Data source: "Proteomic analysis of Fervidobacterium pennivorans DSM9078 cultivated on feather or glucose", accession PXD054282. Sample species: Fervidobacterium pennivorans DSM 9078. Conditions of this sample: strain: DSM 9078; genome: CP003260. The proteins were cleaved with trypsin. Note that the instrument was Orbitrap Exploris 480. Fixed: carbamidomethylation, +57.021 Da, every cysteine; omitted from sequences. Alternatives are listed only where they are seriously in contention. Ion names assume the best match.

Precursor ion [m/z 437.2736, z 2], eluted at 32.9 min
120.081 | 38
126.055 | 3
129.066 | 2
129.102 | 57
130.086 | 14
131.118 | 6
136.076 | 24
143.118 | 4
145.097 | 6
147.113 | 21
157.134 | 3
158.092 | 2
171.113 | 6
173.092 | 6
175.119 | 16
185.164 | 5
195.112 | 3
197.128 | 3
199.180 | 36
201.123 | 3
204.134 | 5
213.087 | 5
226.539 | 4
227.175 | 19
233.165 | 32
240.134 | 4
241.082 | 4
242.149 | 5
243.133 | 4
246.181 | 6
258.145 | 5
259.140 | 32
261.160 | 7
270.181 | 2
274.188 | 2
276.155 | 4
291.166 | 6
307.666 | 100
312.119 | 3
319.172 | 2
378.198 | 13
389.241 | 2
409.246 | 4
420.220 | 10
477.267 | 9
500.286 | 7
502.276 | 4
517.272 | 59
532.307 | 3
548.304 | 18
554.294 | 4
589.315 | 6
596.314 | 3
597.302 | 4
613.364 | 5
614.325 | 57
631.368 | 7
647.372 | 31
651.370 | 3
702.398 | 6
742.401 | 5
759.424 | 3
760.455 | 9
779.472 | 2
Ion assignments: 147.113 = y1 +K | 204.134 = y2 +G | 291.166 = y3 +S | 378.198 = y4 +S | 477.267 = y5 +V | 548.304 = y6 +A | 647.372 = y7 +V | 760.455 = y8 +L | 227.175 = b2 +IL | 129.102 = y1-H2O | 130.086 = y1-NH3 | 199.180 = a2 | 240.134 = int(AVS-H2O) | 258.145 = int(AVS) | 270.181 = int(VAV)
Top hit: ILVAVSSGK (confidence 99%)
Mods: none
Error: -0.5 ppm
Intensity explained: 32%
Bonds covered: 8 of 8
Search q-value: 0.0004
Source protein: TIGR00269 family protein (Ferpe_1290, H9UCX7)
Protein's organism: Fervidobacterium pennivorans
Precursor neutral mass: 872.533 Da